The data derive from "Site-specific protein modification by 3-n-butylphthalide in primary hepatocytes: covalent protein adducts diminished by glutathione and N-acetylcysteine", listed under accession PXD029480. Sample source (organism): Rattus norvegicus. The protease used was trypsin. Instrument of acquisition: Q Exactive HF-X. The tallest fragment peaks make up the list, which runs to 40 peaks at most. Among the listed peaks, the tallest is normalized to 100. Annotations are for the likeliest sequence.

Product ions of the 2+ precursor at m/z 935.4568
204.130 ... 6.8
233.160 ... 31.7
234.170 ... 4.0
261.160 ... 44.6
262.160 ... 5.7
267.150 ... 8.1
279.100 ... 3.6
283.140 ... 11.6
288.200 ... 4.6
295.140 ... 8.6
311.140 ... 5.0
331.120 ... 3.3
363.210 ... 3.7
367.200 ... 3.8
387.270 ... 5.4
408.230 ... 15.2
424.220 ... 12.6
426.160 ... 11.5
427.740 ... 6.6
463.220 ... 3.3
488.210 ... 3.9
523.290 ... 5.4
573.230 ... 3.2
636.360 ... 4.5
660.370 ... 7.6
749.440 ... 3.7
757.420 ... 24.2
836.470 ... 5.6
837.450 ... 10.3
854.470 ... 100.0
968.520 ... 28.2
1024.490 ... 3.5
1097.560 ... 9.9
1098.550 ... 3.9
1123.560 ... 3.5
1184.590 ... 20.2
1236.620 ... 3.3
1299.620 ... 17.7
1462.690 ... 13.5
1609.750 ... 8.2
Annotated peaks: 261.160 = b2; 279.100 = int. YD; 288.200 = y2; 311.140 = int. FY; 387.270 = y3; 408.230 = b3; 427.740 = y8++; 660.370 = y6; 757.420 = y7; 836.470 = y8-H2O; 837.450 = y8-NH3; 854.470 = y8; 968.520 = y9; 1097.560 = y10; 1184.590 = y11; 1299.620 = y12; 1462.690 = y13; 1609.750 = y14
Assignment: IFFYDSENPPGSEVLR
Confidence in the match: near certain, 99%
Modified residues: none; Theoretical neutral mass: 1868.8945 Da; Share of listed intensity explained: 69%; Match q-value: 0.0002; Source protein: Serum paraoxonase/arylesterase 1 (Pon1, P55159); Location: 291-306; Organism: Rattus norvegicus; Neutral mass: 1868.899 Da; Order not fixed by the main ion series: I1-F2, G11-E13, L15-R16